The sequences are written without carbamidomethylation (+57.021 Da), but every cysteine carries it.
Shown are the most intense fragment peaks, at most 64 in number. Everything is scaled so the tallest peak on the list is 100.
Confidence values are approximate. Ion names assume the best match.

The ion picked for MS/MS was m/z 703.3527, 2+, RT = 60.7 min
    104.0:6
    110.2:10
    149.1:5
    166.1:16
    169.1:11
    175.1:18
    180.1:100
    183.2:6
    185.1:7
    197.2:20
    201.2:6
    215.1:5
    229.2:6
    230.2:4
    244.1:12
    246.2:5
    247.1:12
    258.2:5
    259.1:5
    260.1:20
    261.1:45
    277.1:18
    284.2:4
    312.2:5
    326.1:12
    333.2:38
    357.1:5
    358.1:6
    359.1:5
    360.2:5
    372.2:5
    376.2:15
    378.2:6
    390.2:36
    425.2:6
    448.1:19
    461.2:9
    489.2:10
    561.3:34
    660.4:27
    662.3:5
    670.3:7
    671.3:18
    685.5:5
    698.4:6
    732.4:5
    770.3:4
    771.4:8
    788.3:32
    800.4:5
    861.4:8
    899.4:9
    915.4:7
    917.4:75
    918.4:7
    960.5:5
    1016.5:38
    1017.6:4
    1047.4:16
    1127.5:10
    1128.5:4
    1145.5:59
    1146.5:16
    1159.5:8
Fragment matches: 175.1 -> y1 +R; 246.2 -> y2 +A; 333.2 -> y3 +S; 448.1 -> y4 +D; 561.3 -> y5 +L; 660.4 -> y6 +V; 788.3 -> y7 +Q; 917.4 -> y8 +E; 1016.5 -> y9 +V; 1145.5 -> y10 +E; 261.1 -> b2 +LM(ox); 390.2 -> b3 +E; 489.2 -> b4 +V; 229.2 -> y2-NH3; 770.3 -> y7-H2O; 771.4 -> y7-NH3; 899.4 -> y8-H2O; 1127.5 -> y10-H2O; 372.2 -> b3-H2O; 461.2 -> a4; 918.4 -> y8 isotope; 1017.6 -> y9 isotope; 1146.5 -> y10 isotope
Match: LM(ox)EVEQVLDSAR
ID confidence: 0.99
Chemical formula: C58H100N16O22S; Theoretical neutral mass: 1404.6919 Da; Error: -0.7 ppm; Bonds covered: 10 of 11; Precursor neutral mass: 1404.691 Da

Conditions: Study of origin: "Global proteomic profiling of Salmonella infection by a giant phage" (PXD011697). This one is from Salmonella phage SPN3US. The sample: material: cells; medium: M9CA medium with glucose. The proteins had been digested by trypsin. Spectrometer: Orbitrap Fusion Lumos. Expect fragment mass errors of up to 0.5 m/z.